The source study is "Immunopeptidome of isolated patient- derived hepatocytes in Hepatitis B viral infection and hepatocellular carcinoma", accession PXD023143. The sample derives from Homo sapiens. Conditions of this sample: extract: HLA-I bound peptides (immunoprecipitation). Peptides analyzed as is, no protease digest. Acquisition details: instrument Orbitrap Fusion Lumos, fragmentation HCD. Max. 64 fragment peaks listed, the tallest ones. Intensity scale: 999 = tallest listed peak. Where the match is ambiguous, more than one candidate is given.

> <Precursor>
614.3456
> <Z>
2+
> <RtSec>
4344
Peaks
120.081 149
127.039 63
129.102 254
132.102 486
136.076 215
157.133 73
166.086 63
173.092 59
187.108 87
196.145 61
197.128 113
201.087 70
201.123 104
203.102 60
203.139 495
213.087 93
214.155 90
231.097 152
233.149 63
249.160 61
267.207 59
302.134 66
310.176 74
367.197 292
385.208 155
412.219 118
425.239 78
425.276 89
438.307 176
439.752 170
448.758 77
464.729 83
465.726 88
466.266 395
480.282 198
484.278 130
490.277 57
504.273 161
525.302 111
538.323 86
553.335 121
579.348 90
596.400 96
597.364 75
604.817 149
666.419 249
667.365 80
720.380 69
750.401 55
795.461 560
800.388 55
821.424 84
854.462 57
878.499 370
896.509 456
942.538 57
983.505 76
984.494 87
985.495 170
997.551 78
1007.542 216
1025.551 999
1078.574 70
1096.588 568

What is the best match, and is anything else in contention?
KPLVDIETEAL
Confidence: firm

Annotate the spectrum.
132.102 y1
203.139 y2
438.307 b4
553.335 b5
666.419 b6
795.461 b7
896.509 b8
448.758 b8^2
1025.551 b9
1096.588 b10
878.499 b8-H2O
439.752 b8-H2O^2
1007.542 b9-H2O
504.273 b9-H2O^2
1078.574 b10-H2O
997.551 a9
173.092 int(EA-CO)
201.087 int(EA)
203.102 int(ET-CO)
213.087 int(ET-H2O)
231.097 int(ET)
302.134 int(TEA)
425.239 int(PLVD)
538.323 int(PLVDI)
667.365 int(PLVDIE)

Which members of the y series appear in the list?
y1 and y2.

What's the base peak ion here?
Ion: b9. m/z: 1025.551. Corresponds to the first 9 residues (KPLVDIETE), charge 1+.